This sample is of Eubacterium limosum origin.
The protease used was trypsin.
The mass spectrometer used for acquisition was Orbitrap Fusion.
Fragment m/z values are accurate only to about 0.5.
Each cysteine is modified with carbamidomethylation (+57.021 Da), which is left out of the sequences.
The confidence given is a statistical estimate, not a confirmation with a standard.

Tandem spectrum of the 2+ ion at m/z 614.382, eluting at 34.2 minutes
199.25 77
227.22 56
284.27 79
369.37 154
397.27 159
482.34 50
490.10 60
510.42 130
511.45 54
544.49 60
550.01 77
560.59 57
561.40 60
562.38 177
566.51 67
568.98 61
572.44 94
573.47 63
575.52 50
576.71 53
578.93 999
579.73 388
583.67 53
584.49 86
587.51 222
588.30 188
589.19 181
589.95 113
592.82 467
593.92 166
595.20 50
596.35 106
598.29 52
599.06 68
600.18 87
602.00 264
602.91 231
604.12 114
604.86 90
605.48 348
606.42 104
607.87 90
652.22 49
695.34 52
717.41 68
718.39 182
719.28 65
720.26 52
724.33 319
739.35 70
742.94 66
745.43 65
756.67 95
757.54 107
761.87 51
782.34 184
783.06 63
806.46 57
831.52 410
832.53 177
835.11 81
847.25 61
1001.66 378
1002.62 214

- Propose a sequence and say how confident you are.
  LIGIILDETLK
Estimated confidence: 0.99

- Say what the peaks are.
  {"a2": 199.25, "b2": 227.22, "b3": 284.27, "a4": 369.37, "b4": 397.27, "b5": 510.42, "b5 iso1": 511.45, "y6": 718.39, "y6 iso1": 719.28, "y7": 831.52, "y7 iso1": 832.53, "y9": 1001.66, "y9 iso1": 1002.62}

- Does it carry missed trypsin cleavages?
  No, none.

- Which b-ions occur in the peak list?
  b2, b3, b4 and b5.

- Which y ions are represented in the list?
  y6, y7 and y9.